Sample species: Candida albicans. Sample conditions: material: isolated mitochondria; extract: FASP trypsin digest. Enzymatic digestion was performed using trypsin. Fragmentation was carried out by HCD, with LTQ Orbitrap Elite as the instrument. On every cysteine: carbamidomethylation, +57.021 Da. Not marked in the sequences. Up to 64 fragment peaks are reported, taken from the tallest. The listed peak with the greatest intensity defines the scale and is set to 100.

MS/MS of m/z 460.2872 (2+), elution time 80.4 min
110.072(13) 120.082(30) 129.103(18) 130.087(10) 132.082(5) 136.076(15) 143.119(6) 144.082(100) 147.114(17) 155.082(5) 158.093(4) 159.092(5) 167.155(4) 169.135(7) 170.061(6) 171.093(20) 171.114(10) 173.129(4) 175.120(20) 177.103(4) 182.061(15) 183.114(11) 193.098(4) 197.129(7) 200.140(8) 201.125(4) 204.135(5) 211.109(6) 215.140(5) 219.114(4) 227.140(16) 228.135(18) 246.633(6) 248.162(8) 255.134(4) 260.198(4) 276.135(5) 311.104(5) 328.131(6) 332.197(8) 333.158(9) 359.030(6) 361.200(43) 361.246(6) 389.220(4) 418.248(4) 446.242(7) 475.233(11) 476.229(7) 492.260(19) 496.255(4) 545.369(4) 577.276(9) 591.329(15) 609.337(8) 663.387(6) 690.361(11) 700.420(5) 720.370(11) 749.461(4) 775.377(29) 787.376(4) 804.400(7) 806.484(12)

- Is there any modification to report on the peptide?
  No, none.

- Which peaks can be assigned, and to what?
  120.082 -> Imm-F, 129.103 -> y1-H2O, 130.087 -> y1-NH3, 143.119 -> a2, 147.114 -> y1, 171.114 -> b2, 200.140 -> a3, 228.135 -> b3, 248.162 -> y2, 276.135 -> int. GFA, 332.197 -> int. FAI, 333.158 -> int. GGFA, 361.246 -> y3, 389.220 -> int. GFAI, 418.248 -> a5, 446.242 -> b5, 545.369 -> y5, 749.461 -> y7, 806.484 -> y8

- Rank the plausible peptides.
  1. LGGFAIITK: 99%

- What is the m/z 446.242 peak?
  Peak m/z 446.242 -> b5: the first 5 residues (LGGFA), charge 1+.